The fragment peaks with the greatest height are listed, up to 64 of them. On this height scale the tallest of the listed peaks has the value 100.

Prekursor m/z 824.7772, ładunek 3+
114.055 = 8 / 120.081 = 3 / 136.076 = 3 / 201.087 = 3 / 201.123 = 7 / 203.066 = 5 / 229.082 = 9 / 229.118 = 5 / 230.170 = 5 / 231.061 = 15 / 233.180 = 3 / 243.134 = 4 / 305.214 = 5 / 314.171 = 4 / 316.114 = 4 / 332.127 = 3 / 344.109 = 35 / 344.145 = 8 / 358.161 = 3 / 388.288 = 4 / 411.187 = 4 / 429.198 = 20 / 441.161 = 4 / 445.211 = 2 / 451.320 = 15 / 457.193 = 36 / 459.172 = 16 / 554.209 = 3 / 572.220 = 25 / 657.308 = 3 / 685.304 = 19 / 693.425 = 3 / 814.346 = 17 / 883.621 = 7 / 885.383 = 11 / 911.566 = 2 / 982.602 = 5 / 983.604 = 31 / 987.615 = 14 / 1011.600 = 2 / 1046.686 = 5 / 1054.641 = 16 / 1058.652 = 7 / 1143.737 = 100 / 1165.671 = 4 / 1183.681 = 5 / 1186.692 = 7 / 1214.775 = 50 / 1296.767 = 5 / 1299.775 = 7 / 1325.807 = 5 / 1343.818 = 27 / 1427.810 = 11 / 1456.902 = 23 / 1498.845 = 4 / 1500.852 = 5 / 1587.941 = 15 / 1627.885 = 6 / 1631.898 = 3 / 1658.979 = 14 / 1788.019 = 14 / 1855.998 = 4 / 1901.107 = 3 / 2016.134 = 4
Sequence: [+42.0106]-ADDIDIEAMLEAPYK[+304.2071]K[+304.2071] [0.99]
PTMs: acetylation on the N-terminus, a TMTpro tag on K15 and a TMTpro tag on K16
Backbone bonds with an ion: 15 of 15
Observed mass: 2471.310 Da
Residues whose order the peaks leave open: none
Interpreted peaks: 1143.737 [y4], 1214.775 [y5], 457.193 [b4], 344.109 [b3], 1343.818 [y6], 572.220 [b5], 1456.902 [y7], 429.198 [a4], 685.304 [b6], 814.346 [b7], 459.172 [int(DDID)], 451.320 [y1], 1587.941 [y8], 231.061 [int(DD)], 1658.979 [y9], 1788.019 [y10], 885.383 [b8], 229.082 [b2], 344.145 [int(DDI)], 114.055 [b1], 883.621 [y2], 201.123 [int(DI-28)], 305.214 [intact tag], 1325.807 [y6-18], 229.118 [int(DI)], 1046.686 [y3], 203.066 [int(DD-28)], 316.114 [a3], 243.134 [int(IE)], 2016.134 [y12], 314.171 [int(IEA)], 358.161 [int(DIE)], 693.425 [int(PYK[+304.2071])], 136.076 [immonium Y], 332.127 [int(EAM)], 1901.107 [y11], 554.209 [b5-18], 657.308 [a6], 201.087 [a2], 445.211 [int(IEAM)]

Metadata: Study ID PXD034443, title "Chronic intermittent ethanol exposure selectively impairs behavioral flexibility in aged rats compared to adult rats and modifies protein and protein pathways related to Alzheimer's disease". The sample under study is from Rattus norvegicus. The sample: material: hippocampus; time: aged (70 weeks old at start); tmt mix: ethanol gavage and water gavage rats; fraction: 19. Digestion: trypsin. Data acquired on Q Exactive HF.